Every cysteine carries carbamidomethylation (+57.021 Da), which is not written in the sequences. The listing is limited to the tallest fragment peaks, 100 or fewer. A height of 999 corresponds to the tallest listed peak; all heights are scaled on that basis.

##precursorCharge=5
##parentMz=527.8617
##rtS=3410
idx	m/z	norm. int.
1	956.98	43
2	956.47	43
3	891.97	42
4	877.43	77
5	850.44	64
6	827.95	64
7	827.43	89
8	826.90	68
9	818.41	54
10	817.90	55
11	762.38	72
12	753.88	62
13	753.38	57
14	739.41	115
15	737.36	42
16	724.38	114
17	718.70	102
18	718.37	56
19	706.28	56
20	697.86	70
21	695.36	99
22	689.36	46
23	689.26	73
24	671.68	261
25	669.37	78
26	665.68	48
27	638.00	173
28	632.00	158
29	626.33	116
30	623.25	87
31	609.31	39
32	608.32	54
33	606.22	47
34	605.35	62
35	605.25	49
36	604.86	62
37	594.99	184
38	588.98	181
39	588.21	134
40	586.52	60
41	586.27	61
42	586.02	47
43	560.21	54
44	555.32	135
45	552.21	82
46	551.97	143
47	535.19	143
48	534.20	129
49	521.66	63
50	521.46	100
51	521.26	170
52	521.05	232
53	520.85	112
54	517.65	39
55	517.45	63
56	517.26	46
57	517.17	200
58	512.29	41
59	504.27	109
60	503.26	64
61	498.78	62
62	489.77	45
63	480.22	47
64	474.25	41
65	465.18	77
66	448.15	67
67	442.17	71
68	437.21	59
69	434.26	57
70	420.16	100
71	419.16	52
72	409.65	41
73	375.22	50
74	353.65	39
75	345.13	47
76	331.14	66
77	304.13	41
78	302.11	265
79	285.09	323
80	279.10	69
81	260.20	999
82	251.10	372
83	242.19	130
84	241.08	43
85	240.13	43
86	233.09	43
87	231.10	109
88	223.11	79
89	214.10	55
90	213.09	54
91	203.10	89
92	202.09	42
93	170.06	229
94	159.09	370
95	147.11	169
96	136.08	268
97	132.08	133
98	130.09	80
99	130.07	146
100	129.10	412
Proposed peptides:
1. WDYSATEEGMKEVLEKLNHDLK [0.99]
Mods: none
Elemental formula: C116H179N29O39S
Theoretical neutral mass: 2634.2636 Da
Error: +3.2 ppm
Intensity explained: 54%
Cleavages seen: 18 of 21
Protein match: Lariat debranching enzyme (DBR1, Q9UK59)
Protein positions: 315-336
Species: Homo sapiens
Neutral mass: 2634.272 Da
Order not shown by the fragments: W1-D2, G9-K11
Labelled peaks: y1 at 147.11; y2 at 260.20; y3 at 375.22; y4 at 512.29; y5 at 626.33; y6 at 739.41; y7^2+ at 434.26; y8^2+ at 498.78; y9^2+ at 555.32; y10^2+ at 604.86; y11^2+ at 669.37; y14^3+ at 551.97; y15^2+ at 891.97; y15^3+ at 594.99; y16^3+ at 638.00; y17^3+ at 671.68; y18^3+ at 695.36; y19^3+ at 724.38; b2 at 302.11; b3 at 465.18; b4 at 552.21; b5 at 623.25; y1-H2O at 129.10; y1-NH3 at 130.09; y2-H2O at 242.19; y5-H2O at 608.32; y8-H2O^2+ at 489.77; b4-H2O at 534.20; b6-H2O at 706.28; TE-CO internal at 203.10; TE-H2O internal at 213.09; YS-CO internal at 223.11; TE internal at 231.10; YS-H2O internal at 233.09; YS internal at 251.10; DY internal at 279.10; LNHD internal at 480.22; immonium Y at 136.08; immonium W at 159.09; y10^2+ iso1 at 605.35

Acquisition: The sample was prepared from Homo sapiens. Protein digestion was performed with trypsin. Fragmentation technique: HCD.